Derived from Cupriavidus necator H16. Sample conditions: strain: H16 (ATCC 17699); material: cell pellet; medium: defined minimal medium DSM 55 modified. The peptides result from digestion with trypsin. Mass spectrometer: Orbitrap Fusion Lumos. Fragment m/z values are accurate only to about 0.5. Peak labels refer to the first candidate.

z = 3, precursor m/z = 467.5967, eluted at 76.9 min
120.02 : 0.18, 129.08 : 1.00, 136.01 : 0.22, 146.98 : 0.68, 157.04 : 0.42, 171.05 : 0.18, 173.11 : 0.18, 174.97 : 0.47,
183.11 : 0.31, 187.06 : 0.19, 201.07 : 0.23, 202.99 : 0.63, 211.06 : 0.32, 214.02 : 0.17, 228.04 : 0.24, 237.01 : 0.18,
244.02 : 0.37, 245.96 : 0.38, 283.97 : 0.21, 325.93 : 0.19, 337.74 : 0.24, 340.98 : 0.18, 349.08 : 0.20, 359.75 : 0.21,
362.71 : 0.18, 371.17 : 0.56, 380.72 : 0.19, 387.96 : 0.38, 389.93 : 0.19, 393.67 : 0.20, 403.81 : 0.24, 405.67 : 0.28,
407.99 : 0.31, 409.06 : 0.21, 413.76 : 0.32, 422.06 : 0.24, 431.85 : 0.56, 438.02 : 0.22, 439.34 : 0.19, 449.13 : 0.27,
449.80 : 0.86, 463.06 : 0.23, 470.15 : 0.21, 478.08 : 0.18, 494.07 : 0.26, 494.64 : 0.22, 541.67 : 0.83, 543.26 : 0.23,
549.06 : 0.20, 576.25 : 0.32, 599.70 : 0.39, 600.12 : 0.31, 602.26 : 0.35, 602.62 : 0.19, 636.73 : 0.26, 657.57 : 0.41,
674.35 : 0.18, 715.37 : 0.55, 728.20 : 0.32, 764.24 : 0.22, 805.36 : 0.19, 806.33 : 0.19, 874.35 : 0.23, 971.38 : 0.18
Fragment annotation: 146.98 = y1; 245.96 = y2; 602.26 = y5; 715.37 = y6; 422.06 = y7²⁺; 971.38 = y8; 599.70 = y10²⁺; 657.57 = y11²⁺; 202.99 = b2; 129.08 = y1-H2O; 283.97 = b3-H2O; 174.97 = a2
Best hit: SDVQQKIDQIVK
How sure: 99%
Mods: none
Calculated mass: 1399.7671 Da
Share of listed intensity explained: 28%
Backbone bonds with an ion: 8 of 11
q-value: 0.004
Stretches of unproven order: V3-Q4, D8-I10